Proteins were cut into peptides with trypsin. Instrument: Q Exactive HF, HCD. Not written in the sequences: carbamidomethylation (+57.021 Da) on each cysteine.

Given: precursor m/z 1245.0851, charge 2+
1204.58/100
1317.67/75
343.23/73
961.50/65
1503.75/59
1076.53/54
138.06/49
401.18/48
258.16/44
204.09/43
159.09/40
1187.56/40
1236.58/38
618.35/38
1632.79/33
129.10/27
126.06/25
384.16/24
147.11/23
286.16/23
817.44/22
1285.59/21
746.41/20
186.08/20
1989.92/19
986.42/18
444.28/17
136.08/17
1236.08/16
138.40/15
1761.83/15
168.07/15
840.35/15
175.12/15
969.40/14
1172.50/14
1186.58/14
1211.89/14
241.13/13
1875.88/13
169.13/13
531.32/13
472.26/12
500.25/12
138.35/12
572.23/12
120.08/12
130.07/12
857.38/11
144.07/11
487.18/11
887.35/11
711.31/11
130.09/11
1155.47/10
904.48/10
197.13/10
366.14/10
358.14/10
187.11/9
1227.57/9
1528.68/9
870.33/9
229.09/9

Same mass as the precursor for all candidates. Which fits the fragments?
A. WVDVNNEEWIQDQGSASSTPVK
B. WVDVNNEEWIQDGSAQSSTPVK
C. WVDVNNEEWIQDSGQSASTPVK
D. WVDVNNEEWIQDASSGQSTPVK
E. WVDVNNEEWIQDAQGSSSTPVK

Candidate B: WVDVNNEEWIQDGSAQSSTPVK. The b and y ions that match come to 22 for A, 25 for B, 22 for C, 21 for D and 22 for E.

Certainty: almost certain, 99%
Ion assignments:
1204.58: y12
1317.67: y13
343.23: y3
961.50: y10
1503.75: y14
1076.53: y11
401.18: b3
258.16: a2
159.09: imm W
1187.56: y12-NH3
1236.58: p-NH3++
618.35: y6
1632.79: y15
129.10: y1-H2O
147.11: y1
286.16: b2
817.44: y8
1285.59: b10
746.41: y7
1989.92: y18
986.42: b8
444.28: y4
1236.08: p-H2O++
1761.83: y16
840.35: b7-NH3
969.40: b8-NH3
1172.50: b9
1186.58: y12-H2O
1875.88: y17
169.13: int. PV-CO
531.32: y5
472.26: a4
500.25: b4
857.38: b7
487.18: int. NNEE
711.31: b6-NH3
130.09: y1-NH3
1155.47: b9-NH3
904.48: y9
197.13: int. PV
358.14: int. NNE
1528.68: b12
229.09: int. NN